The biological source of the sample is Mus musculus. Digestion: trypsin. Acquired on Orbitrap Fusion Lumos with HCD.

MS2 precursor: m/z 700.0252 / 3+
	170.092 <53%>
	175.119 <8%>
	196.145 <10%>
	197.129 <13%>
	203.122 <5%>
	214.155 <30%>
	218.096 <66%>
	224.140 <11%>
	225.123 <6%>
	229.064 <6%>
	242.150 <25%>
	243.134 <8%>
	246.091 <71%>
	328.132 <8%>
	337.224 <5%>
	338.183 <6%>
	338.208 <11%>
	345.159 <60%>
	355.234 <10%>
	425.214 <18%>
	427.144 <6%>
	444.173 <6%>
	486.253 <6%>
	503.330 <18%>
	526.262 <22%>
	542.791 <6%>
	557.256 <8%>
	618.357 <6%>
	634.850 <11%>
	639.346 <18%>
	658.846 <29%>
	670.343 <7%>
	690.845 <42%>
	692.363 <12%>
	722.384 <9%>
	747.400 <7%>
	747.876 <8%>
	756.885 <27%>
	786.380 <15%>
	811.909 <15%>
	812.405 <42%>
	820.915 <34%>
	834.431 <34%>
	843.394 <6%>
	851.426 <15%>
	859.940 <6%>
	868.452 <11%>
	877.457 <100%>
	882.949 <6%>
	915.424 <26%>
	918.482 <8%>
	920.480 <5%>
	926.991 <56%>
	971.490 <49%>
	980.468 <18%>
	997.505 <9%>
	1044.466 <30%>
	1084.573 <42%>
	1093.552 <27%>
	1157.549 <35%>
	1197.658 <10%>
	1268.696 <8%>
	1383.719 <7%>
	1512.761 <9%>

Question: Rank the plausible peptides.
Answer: NMVLQEDAILHSEDSLRK [0.99]

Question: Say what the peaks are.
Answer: {"y(4)": 503.33, "y(5) +D": 618.36, "y(6) +E": 747.40, "y(7) +S": 834.43, "y(8) +H": 971.49, "y(8)²⁺": 486.25, "y(9) +L": 1084.57, "y(9)²⁺": 542.79, "y(10) +I": 1197.66, "y(11) +A": 1268.70, "y(11)²⁺": 634.85, "y(12) +D": 1383.72, "y(12)²⁺": 692.36, "y(13) +E": 1512.76, "y(13)²⁺": 756.89, "y(14)²⁺ +Q": 820.92, "y(15)²⁺ +L": 877.46, "y(16)²⁺ +V": 926.99, "b(2) +NM": 246.09, "b(3) +V": 345.16, "y(13)-H2O²⁺": 747.88, "y(14)-H2O²⁺": 811.91, "y(14)-NH3²⁺": 812.41, "y(15)-H2O²⁺": 868.45, "y(16)-NH3²⁺": 918.48, "b(2)-NH3": 229.06, "b(3)-NH3": 328.13, "a(2)": 218.10, "QEDA internal": 444.17}
Likely interfering peptide: QLLEEM[Oxidation]LTSYR/2 at m/z 699.85, with y(1) 175.12, b(2) 242.15, y(2) 338.18, b(3) 355.23, y(3) 425.21, y(4) 526.26, y(5) 639.35, y(6) 786.38, y(7) 915.42, y(8) 1044.47, y(9) 1157.55